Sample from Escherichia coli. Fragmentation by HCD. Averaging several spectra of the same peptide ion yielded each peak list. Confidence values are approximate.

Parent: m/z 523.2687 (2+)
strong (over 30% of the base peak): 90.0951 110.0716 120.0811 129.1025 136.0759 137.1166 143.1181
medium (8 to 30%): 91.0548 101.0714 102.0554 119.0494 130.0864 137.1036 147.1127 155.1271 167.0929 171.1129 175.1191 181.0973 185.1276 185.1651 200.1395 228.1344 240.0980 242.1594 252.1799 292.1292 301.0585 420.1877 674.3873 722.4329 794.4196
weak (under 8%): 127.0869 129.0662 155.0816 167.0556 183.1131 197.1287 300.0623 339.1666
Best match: NGAEGVGLYR(+10) (prob. 0.60)
Annotation: 102.06 -> imm E; 136.08 -> imm Y; 185.13 -> y(1)+; 674.39 -> y(6)+